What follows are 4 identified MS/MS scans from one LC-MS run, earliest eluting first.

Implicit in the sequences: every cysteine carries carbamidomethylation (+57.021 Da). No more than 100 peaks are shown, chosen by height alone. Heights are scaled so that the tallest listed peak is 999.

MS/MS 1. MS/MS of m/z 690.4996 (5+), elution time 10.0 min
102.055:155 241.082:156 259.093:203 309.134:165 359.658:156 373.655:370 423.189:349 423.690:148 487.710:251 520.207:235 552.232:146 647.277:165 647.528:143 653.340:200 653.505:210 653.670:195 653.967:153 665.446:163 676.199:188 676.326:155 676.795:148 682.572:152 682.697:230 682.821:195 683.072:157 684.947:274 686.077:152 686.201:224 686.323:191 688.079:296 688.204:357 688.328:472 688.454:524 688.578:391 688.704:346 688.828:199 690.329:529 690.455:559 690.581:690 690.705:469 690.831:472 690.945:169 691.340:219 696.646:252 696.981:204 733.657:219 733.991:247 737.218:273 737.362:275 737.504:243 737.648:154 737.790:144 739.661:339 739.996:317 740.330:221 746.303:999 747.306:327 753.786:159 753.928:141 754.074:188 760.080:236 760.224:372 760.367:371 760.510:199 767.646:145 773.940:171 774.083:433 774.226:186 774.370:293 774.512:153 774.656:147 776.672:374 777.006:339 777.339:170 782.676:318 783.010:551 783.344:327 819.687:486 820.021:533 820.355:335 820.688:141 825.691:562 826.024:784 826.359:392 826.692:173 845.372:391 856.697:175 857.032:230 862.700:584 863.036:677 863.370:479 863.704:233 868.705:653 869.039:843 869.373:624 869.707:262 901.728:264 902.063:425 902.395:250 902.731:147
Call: M(+15.99)KDEPEVEEEEEEEEEEEKEKEEHEKK
Confidence: 0.90
Elemental formula: C140H218N34O65S; Bonds covered: 8 of 26; From protein: Kanadaptin (SLC4A1AP, Q9BWU0); Species: Homo sapiens
Peak labels:
y16 3+	696.646
y17 3+	739.661
y18 3+	782.676
y19 3+	825.691
y20 3+	868.705
y21 3+	901.728
b4	520.207
b5 2+	309.134
b6	746.303
b6 2+	373.655
b7	845.372
b7 2+	423.189
b8 2+	487.710
b9 2+	552.232
immonium E	102.055
b7 2+ isotope	423.690
y16 3+ isotope	696.981
y17 3+ isotope	739.996
y17 3+ 2nd isotope	740.330
b6 isotope	747.306
y18 3+ isotope	783.010
y18 3+ 2nd isotope	783.344
y19 3+ isotope	826.024
y19 3+ 2nd isotope	826.359
y19 3+ 3rd isotope	826.692
y20 3+ isotope	869.039
y20 3+ 2nd isotope	869.373
y20 3+ 3rd isotope	869.707
y21 3+ isotope	902.063
y21 3+ 2nd isotope	902.395
y21 3+ 3rd isotope	902.731

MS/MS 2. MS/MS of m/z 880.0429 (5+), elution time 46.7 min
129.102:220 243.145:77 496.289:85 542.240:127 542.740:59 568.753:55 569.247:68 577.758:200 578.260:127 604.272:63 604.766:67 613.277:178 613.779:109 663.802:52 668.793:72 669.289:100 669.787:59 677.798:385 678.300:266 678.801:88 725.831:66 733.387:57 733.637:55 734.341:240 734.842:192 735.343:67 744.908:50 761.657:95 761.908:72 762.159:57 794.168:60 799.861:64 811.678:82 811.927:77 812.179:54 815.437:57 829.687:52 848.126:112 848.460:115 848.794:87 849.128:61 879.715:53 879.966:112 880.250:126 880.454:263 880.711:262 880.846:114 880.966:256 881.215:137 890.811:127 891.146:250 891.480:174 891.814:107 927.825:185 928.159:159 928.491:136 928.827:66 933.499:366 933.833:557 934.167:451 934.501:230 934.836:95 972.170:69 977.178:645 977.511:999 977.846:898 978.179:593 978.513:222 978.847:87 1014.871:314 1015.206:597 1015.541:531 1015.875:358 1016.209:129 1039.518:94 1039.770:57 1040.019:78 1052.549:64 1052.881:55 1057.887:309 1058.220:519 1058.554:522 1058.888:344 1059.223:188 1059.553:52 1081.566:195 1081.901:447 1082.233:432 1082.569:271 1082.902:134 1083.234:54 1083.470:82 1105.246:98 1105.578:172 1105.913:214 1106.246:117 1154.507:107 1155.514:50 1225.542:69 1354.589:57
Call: KNPGVGNGDDEAAELMQQVNVLKLTVEDLEKERDFYFGK
Confidence: 0.90
Elemental formula: C192H303N51O65S; Bonds covered: 10 of 38; From protein: Microtubule-associated protein RP/EB family member 1 (MAPRE1, Q15691); Species: Homo sapiens
Peak labels:
y21 3+	848.126
y22 3+	890.811
y23 3+	933.499
y24 3+	977.178
y25 3+	1014.871
y26 3+	1057.887
y27 3+	1081.566
y28 3+	1105.246
b2	243.145
b5	496.289
b11	1083.470
b11 2+	542.240
b12	1154.507
b12 2+	577.758
b13	1225.542
b13 2+	613.277
b14	1354.589
b14 2+	677.798
b15 2+	734.341
b16 2+	799.861
y1-H2O	129.102
b12-H2O 2+	568.753
b12-NH3 2+	569.247
b13-H2O 2+	604.272
b13-NH3 2+	604.766
b14-H2O 2+	668.793
b14-NH3 2+	669.289
b15-NH3 2+	725.831
b11 2+ isotope	542.740
b12 2+ isotope	578.260
b13 2+ isotope	613.779
b14-NH3 2+ isotope	669.787
b14 2+ isotope	678.300
b14 2+ 2nd isotope	678.801
b15 2+ isotope	734.842
b15 2+ 2nd isotope	735.343
y21 3+ isotope	848.460
y21 3+ 2nd isotope	848.794
y21 3+ 3rd isotope	849.128
y22 3+ isotope	891.146
y22 3+ 2nd isotope	891.480
y22 3+ 3rd isotope	891.814
y23 3+ isotope	933.833
y23 3+ 2nd isotope	934.167
y23 3+ 3rd isotope	934.501
y24 3+ isotope	977.511
y24 3+ 2nd isotope	977.846
y24 3+ 3rd isotope	978.179
y25 3+ isotope	1015.206
y25 3+ 2nd isotope	1015.541
y25 3+ 3rd isotope	1015.875
y26 3+ isotope	1058.220
y26 3+ 2nd isotope	1058.554
y26 3+ 3rd isotope	1058.888
y27 3+ isotope	1081.901
y27 3+ 2nd isotope	1082.233
y27 3+ 3rd isotope	1082.569
y28 3+ isotope	1105.578
y28 3+ 2nd isotope	1105.913
y28 3+ 3rd isotope	1106.246
b12 isotope	1155.514

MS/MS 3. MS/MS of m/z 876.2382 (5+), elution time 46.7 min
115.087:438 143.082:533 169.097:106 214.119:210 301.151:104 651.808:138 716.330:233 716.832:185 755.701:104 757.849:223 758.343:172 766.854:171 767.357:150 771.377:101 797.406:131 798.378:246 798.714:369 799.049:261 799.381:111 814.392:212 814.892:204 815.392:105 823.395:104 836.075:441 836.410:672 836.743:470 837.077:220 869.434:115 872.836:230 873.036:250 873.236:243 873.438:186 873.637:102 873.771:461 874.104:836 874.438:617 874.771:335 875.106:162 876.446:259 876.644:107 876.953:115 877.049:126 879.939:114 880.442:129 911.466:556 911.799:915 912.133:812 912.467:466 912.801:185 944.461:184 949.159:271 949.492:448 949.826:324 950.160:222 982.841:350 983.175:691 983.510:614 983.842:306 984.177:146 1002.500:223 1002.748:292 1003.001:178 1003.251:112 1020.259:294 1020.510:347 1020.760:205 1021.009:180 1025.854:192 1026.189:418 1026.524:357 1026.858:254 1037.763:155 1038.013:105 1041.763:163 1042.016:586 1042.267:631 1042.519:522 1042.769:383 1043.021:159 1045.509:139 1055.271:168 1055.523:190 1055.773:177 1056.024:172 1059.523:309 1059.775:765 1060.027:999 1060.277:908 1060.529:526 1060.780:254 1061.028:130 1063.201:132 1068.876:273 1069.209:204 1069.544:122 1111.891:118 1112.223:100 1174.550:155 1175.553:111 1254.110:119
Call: AAASATREWTEQETLLLLEALEMYKDDWNKVSEHVGSR
Confidence: 0.99
Elemental formula: C191H298N52O64S; Bonds covered: 14 of 37; From protein: SWI/SNF complex subunit SMARCC2 (SMARCC2, Q8TAQ2); Species: Homo sapiens
Peak labels:
y7	771.377
y20 3+	798.378
y21 3+	836.075
y22 3+	873.771
y23 3+	911.466
y24 3+	949.159
y25 3+	982.841
y26 3+	1025.854
b2	143.082
b3	214.119
b4	301.151
b9	944.461
b10	1045.509
b11	1174.550
b12 2+	651.808
b13 2+	716.330
b14 2+	766.854
b15 2+	823.395
b16 2+	879.939
b14-H2O 2+	757.849
b15-H2O 2+	814.392
a2	115.087
prec-NH3 5+	872.836
b13 2+ isotope	716.832
b14 2+ isotope	767.357
y20 3+ isotope	798.714
y20 3+ 2nd isotope	799.049
y20 3+ 3rd isotope	799.381
b15-H2O 2+ isotope	814.892
b15-H2O 2+ 2nd isotope	815.392
y21 3+ isotope	836.410
y21 3+ 2nd isotope	836.743
y21 3+ 3rd isotope	837.077
prec-NH3 5+ isotope	873.036
prec-NH3 5+ 2nd isotope	873.236
prec-NH3 5+ 3rd isotope	873.438
y22 3+ isotope	874.104
y22 3+ 2nd isotope	874.438
y22 3+ 3rd isotope	874.771
b16 2+ isotope	880.442
y23 3+ isotope	911.799
y23 3+ 2nd isotope	912.133
y23 3+ 3rd isotope	912.467
y24 3+ isotope	949.492
y24 3+ 2nd isotope	949.826
y24 3+ 3rd isotope	950.160
y25 3+ isotope	983.175
y25 3+ 2nd isotope	983.510
y25 3+ 3rd isotope	983.842
y26 3+ isotope	1026.189
y26 3+ 2nd isotope	1026.524
y26 3+ 3rd isotope	1026.858
b11 isotope	1175.553

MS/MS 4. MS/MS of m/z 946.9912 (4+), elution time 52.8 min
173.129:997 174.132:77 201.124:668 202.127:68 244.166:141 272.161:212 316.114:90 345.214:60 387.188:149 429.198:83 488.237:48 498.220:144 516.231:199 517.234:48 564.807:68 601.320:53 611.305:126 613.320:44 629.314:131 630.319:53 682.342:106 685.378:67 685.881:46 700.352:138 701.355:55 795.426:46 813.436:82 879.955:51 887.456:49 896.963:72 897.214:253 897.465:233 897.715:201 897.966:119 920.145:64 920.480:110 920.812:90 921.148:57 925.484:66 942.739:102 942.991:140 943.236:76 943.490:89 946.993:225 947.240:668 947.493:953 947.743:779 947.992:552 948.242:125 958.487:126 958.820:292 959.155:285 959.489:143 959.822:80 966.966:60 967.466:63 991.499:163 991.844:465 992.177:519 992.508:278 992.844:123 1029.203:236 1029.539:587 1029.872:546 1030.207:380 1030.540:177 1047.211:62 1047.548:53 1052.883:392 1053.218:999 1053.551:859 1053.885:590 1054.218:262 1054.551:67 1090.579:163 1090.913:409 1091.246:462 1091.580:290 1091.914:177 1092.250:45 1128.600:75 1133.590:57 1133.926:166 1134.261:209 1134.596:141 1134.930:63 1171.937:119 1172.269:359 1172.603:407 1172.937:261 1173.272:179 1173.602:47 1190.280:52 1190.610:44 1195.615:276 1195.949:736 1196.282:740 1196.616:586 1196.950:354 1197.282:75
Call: SLADELALVDVLEDKLKGEMMDLQHGSLFLQ(+0.98)TPK
Confidence: 0.99
Elemental formula: C167H274N40O55S2; Bonds covered: 14 of 33; From protein: L-lactate dehydrogenase B chain (LDHB, P07195); Species: Homo sapiens
Peak labels:
y2	244.166
y3	345.214
y10	1128.600
y10 2+	564.807
y12 2+	685.378
y17 2+	966.966
y24 3+	920.145
y25 3+	958.487
y27 3+	1029.203
y28 3+	1052.883
y29 3+	1090.579
y30 3+	1133.590
y31 3+	1171.937
y32 3+	1195.615
y32 4+	896.963
b2	201.124
b3	272.161
b4	387.188
b5	516.231
b6	629.314
b7	700.352
b8	813.436
b5-H2O	498.220
b6-H2O	611.305
b7-H2O	682.342
b8-H2O	795.426
a2	173.129
a5	488.237
a6	601.320
prec-NH3 4+	942.739
prec 4+	946.993
internal ADE	316.114
internal LADE	429.198
a2 isotope	174.132
b2 isotope	202.127
b5 isotope	517.234
b6 isotope	630.319
y12 2+ isotope	685.881
b7 isotope	701.355
y32 4+ isotope	897.214
y32 4+ 2nd isotope	897.465
y32 4+ 3rd isotope	897.715
y24 3+ isotope	920.480
y24 3+ 2nd isotope	920.812
y24 3+ 3rd isotope	921.148
prec-NH3 4+ isotope	942.991
prec-NH3 4+ 2nd isotope	943.236
prec-NH3 4+ 3rd isotope	943.490
prec 4+ isotope	947.240
prec 4+ 2nd isotope	947.493
prec 4+ 3rd isotope	947.743
y25 3+ isotope	958.820
y25 3+ 2nd isotope	959.155
y25 3+ 3rd isotope	959.489
y17 2+ isotope	967.466
y27 3+ isotope	1029.539
y27 3+ 2nd isotope	1029.872
y27 3+ 3rd isotope	1030.207
y28 3+ isotope	1053.218
y28 3+ 2nd isotope	1053.551
y28 3+ 3rd isotope	1053.885
y29 3+ isotope	1090.913
y29 3+ 2nd isotope	1091.246
y29 3+ 3rd isotope	1091.580
y30 3+ isotope	1133.926
y30 3+ 2nd isotope	1134.261
y30 3+ 3rd isotope	1134.596
y31 3+ isotope	1172.269
y31 3+ 2nd isotope	1172.603
y31 3+ 3rd isotope	1172.937
y32 3+ isotope	1195.949
y32 3+ 2nd isotope	1196.282
y32 3+ 3rd isotope	1196.616

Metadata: The sample originates from Homo sapiens. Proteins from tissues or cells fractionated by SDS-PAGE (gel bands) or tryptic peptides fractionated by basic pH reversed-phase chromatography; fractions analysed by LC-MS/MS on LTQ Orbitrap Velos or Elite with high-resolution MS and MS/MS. Conditions of this sample: clinical group: histologically normal; time: fetal; material: ovary; extract: basic reversed-phase peptide fractionation; method: basic reversed-phase fractionation, LTQ Orbitrap Velos; fraction: 13. Proteins were digested with trypsin. MS/MS fragmentation: HCD.